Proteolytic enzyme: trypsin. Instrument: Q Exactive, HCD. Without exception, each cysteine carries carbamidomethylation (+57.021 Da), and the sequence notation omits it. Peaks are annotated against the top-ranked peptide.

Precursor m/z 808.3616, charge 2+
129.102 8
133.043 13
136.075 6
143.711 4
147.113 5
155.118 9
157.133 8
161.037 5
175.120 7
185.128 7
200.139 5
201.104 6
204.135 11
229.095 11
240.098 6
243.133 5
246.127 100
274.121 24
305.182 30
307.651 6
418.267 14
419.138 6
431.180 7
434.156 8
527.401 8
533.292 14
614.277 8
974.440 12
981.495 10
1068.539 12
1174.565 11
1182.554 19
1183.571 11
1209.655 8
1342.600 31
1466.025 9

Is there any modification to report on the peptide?
The answer is no.

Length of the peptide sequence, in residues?
Residue count: 14.

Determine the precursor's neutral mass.
Computed: 1614.709 Da. Method: (m/z − 1.00728) × 2.

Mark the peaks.
y1 +K (147.11), y2 +G (204.14), y3 +T (305.18), y4 +I (418.27), y5 +D (533.29), y9 (981.50), y10 +S (1068.54), y11 +N (1182.55), y12 +C (1342.60), b2 +CI (274.12), b3 +C (434.16), y1-H2O (129.10), a1 (133.04), a2 (246.13), internal CNSG (419.14), Imm-Y (136.08)

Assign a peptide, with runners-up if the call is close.
1) CICNSGYEVDITGK (0.99)

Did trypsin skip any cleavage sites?
No missed cleavages.

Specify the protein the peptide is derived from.
Fibrillin-1 (Fbn1, Q61554), residues 750 to 763.